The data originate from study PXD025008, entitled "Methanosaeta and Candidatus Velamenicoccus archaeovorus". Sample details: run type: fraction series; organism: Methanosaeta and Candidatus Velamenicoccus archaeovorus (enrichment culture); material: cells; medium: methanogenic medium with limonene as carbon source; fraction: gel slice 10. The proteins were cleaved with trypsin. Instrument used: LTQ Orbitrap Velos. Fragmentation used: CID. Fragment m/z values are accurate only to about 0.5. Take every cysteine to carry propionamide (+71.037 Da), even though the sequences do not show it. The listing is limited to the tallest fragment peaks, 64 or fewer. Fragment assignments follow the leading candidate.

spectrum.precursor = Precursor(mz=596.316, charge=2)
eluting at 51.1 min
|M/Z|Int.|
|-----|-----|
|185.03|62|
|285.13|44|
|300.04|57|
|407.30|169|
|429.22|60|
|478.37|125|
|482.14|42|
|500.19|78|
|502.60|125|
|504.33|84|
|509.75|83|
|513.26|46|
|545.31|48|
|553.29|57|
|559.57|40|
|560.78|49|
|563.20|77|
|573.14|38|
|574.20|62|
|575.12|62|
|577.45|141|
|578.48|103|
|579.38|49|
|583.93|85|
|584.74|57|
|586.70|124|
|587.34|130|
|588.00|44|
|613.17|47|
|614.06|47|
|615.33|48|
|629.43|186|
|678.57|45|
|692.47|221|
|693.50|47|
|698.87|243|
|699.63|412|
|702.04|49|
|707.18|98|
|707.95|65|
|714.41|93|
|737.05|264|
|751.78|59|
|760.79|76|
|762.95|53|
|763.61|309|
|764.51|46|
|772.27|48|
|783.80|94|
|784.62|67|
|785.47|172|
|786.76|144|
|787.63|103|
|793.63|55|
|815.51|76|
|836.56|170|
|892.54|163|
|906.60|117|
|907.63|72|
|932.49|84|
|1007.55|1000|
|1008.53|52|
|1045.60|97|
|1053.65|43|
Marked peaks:
| m/z | ion |
|---|---|
| 407.30 | y3 |
| 478.37 | y4 |
| 577.45 | y5 |
| 692.47 | y6 |
| 763.61 | y7 |
| 892.54 | y8 |
| 1007.55 | y9 |
| 504.33 | y9^2 |
| 429.22 | b4 |
| 500.19 | b5 |
| 615.33 | b6 |
| 714.41 | b7 |
| 785.47 | b8 |
| 932.49 | b9 |
| 1045.60 | b10 |
| 693.50 | y6 M+1 |
| 764.51 | y7 M+1 |
| 1008.53 | y9 M+1 |
Call: AIDEADVAFLK, confident, 99%
Modified residues: none
Explained intensity: 42%
Bond coverage: 9 of 10
Observed mass: 1190.617 Da
Order not shown by the fragments: A1-I2